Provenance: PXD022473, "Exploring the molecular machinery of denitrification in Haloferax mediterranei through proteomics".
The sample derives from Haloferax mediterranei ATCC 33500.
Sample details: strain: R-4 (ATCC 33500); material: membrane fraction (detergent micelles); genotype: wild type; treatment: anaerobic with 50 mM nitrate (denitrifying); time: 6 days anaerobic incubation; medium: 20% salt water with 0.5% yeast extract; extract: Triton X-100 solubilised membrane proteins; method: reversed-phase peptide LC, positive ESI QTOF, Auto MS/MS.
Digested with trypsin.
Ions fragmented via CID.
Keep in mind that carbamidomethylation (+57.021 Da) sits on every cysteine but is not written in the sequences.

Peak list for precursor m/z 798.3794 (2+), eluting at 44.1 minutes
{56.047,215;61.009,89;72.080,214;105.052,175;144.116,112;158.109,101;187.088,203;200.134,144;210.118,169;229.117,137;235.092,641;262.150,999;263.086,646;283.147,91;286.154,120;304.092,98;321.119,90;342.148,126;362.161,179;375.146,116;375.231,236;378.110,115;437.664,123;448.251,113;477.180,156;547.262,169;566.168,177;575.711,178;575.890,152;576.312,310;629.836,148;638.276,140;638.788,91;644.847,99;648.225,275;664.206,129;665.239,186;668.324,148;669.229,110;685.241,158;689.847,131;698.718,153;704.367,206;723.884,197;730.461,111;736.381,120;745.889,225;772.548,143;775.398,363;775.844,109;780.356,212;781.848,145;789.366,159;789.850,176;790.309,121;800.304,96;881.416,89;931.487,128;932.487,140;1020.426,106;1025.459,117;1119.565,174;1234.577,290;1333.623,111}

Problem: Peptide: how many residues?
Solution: 14 residues.

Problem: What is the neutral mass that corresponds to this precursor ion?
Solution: 1594.744 Da, found by subtracting 1.00728 from the m/z and multiplying the difference by 2.

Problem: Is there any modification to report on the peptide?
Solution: Yes, this peptide carries formylation on K7.

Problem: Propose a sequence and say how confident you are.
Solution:
#1 MMVDGMK(fo)AQQSVSR (very likely, 90%)

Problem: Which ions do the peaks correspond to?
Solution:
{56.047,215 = none;61.009,89 = none;72.080,214 = immonium V;105.052,175 = none;144.116,112 = none;158.109,101 = none;187.088,203 = none;200.134,144 = none;210.118,169 = none;229.117,137 = none;235.092,641 = a2;262.150,999 = y2;263.086,646 = b2;283.147,91 = none;286.154,120 = none;304.092,98 = none;321.119,90 = none;342.148,126 = none;362.161,179 = b3;375.146,116 = none;375.231,236 = none;378.110,115 = none;437.664,123 = none;448.251,113 = y4;477.180,156 = b4;547.262,169 = none;566.168,177 = none;575.711,178 = none;575.890,152 = none;576.312,310 = y5;629.836,148 = none;638.276,140 = none;638.788,91 = none;644.847,99 = none;648.225,275 = none;664.206,129 = none;665.239,186 = b6;668.324,148 = none;669.229,110 = none;685.241,158 = none;689.847,131 = none;698.718,153 = none;704.367,206 = y6;723.884,197 = none;730.461,111 = none;736.381,120 = none;745.889,225 = none;772.548,143 = none;775.398,363 = y7;775.844,109 = none;780.356,212 = none;781.848,145 = none;789.366,159 = precursor-H2O²⁺;789.850,176 = precursor-NH3²⁺;790.309,121 = none;800.304,96 = none;881.416,89 = none;931.487,128 = y8;932.487,140 = y8 M+1;1020.426,106 = b9;1025.459,117 = none;1119.565,174 = y10;1234.577,290 = y11;1333.623,111 = none}

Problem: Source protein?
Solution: PHA granule-associated protein PhaP (phaP, I3R9Z2), residues 39 to 52.

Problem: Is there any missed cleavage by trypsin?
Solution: None.

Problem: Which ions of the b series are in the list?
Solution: b2, b3, b4, b6 and b9.

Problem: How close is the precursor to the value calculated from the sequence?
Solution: Taking 798.3706 as the calculated m/z, the error equals +11.1 ppm.